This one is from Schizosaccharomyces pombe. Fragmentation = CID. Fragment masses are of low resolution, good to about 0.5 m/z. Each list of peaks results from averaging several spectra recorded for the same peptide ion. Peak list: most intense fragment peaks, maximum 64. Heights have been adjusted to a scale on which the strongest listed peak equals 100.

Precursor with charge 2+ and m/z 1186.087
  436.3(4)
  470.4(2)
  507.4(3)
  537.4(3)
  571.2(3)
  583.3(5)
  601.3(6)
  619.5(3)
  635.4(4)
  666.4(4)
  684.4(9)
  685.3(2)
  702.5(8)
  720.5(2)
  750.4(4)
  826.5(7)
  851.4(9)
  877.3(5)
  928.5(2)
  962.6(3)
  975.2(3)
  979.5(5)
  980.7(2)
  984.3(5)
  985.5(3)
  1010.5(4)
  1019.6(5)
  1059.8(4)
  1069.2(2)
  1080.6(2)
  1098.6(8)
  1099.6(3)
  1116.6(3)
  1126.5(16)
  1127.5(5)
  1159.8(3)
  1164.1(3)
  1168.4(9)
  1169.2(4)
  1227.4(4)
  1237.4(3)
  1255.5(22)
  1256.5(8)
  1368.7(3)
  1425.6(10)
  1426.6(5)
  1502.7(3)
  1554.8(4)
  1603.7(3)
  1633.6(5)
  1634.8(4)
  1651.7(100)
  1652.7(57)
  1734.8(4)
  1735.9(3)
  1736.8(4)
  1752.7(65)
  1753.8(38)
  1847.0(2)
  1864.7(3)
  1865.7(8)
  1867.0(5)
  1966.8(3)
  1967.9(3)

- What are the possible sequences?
  FSVATITPEGIEFQTDQSVSSK (prob. 99%)

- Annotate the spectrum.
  {"y6": 635.4, "y7": 750.4, "y8": 851.4, "y9": 979.5, "y10": 1126.5, "y11": 1255.5, "y12": 1368.7, "y13": 1425.6, "y14": 1554.8, "y15": 1651.7, "y15++": 826.5, "y16": 1752.7, "y17": 1865.7, "y18": 1966.8, "y19++": 1019.6, "y20++": 1069.2, "b11": 1116.6, "b16": 1736.8, "b17": 1864.7, "y11-H2O": 1237.4, "y15-H2O": 1633.6, "y16-H2O": 1734.8, "b6-H2O": 601.3, "b7-H2O": 702.5, "b9-H2O": 928.5, "b11-H2O": 1098.6, "b14-H2O": 1502.7, "b15-H2O": 1603.7, "b11-H2O M+1": 1099.6, "y10 M+1": 1127.5, "y11 M+1": 1256.5, "y13 M+1": 1426.6, "y15 M+1": 1652.7, "y16-H2O M+1": 1735.9, "y16 M+1": 1753.8, "y18 M+1": 1967.9}

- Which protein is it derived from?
  Probable proteasome subunit beta type-7 (SPBC577.10, Q9USQ9), residues 226 to 247.

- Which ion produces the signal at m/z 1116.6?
  mz=1116.6; ion=b11; description=the first 11 residues (FSVATITPEGI), charge 1+

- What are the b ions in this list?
  b11, b16 and b17.